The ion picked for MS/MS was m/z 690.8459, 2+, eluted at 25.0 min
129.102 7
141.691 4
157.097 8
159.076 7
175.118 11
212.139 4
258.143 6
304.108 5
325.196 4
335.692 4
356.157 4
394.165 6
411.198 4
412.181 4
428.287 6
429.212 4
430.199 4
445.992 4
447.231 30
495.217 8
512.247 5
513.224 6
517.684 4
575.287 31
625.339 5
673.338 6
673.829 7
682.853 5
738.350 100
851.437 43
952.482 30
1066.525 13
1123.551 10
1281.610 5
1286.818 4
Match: VGTGNTIYQGTNR
Chance of being right: 99%
Modifications: none
Elemental formula: C57H93N19O21
Precursor error: -1.5 ppm
Intensity explained: 81%
Backbone bonds with an ion: 10 of 12
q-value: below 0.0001
Marked peaks:
175.118 y1
447.231 y4
575.287 y5
738.350 y6
851.437 y7
952.482 y8
1066.525 y9
1123.551 y10
1281.610 y12
157.097 b2
258.143 b3
429.212 b5
430.199 y4-NH3
411.198 b5-H2O
412.181 b5-NH3
512.247 b6-H2O
513.224 b6-NH3
129.102 a2
159.076 GT internal

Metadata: Sample source (organism): Maribacter sp. MAR_2009_72. The sample: strain: MAR_2009_72 (DSM 29384); material: cells; medium: HaHa_100V with 0.3 g/L casamino acids; treatment: galactose; dose: 2 g/L; time: harvest at OD600 0.25. Cleavage enzyme: trypsin. Instrument: Q Exactive HF (fragmentation by HCD).